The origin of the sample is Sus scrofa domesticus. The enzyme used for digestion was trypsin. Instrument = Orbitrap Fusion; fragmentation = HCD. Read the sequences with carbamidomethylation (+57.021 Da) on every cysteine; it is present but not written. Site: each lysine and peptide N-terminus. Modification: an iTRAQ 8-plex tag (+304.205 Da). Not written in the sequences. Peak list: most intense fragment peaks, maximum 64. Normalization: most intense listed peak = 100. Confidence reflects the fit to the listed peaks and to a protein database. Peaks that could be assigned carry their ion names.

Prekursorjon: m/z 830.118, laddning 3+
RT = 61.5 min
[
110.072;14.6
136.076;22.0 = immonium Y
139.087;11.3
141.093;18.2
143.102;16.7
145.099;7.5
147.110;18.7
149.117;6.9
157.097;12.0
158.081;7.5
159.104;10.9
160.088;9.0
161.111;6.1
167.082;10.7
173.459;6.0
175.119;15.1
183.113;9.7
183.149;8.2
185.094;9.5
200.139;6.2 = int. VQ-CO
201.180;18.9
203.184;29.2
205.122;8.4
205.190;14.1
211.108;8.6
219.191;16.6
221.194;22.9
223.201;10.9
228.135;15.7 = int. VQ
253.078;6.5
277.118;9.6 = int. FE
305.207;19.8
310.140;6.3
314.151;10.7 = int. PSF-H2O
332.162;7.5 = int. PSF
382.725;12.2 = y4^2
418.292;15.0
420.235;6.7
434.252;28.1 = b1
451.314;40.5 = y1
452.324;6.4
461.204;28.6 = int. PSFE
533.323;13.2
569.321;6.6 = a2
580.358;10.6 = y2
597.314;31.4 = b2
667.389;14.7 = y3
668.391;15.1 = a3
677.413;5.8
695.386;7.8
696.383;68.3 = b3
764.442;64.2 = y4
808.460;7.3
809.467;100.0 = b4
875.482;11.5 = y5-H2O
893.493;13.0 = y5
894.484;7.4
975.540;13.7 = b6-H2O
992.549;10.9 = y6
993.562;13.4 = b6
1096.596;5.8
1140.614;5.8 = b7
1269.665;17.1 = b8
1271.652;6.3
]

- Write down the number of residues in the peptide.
  The peptide is 16 residues long.

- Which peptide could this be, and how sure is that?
  1. EYVLPSFEVQVEPSEK 0.99

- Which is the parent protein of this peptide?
  Complement C3 (C3, P01025), residues 225 to 240 (shared; other genes: 2).

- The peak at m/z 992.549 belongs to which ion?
  The identity of the m/z 992.549 peak is y6: the last 6 residues (VEPSEK), charge 1+.